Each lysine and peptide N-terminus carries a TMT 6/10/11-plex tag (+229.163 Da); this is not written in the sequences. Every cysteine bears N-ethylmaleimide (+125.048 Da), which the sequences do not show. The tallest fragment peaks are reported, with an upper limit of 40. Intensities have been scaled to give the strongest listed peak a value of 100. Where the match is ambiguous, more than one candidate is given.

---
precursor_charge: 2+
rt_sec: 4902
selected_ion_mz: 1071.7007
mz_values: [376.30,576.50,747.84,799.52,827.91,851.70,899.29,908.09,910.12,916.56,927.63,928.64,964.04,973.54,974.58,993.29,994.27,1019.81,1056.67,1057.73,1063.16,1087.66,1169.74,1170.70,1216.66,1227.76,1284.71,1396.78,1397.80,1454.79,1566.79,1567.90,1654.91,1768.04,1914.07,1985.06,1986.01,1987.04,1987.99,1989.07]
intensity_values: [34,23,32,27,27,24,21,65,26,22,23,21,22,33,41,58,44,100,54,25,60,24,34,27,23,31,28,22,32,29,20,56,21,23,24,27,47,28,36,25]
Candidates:
1. VLKQELGGLGISIK, very strong
Mods: only the fixed ones
Molecular formula: C90[13C]12H179N20[15N]3O25
Calculated mass: 2141.3756 Da
Error: +5.2 ppm
Explained intensity: 29%
Cleavages seen: 8 of 13
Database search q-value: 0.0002
Protein: Beta-1-syntrophin (Sntb1, Q99L88)
Location: 114-127
Taxon: Mus musculus
Precursor neutral mass: 2141.387 Da
Stretches of unproven order: V1-K3, G8-L9, G10-I11, S12-I13
Matched peaks: 376.30 y1; 576.50 y3; 799.52 b3; 916.56 y7; 927.63 b4; 973.54 y8; 1056.67 b5; 1057.73 b5 13C; 1063.16 prec-H2O^2; 1169.74 b6; 1170.70 b6 13C; 1396.78 b9

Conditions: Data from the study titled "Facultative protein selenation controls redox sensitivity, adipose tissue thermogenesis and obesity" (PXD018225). The sample under study is from Mus musculus. The proteins underwent trypsin digestion. Acquired on LTQ Orbitrap Velos with CID. Fragment m/z values are accurate only to about 0.5.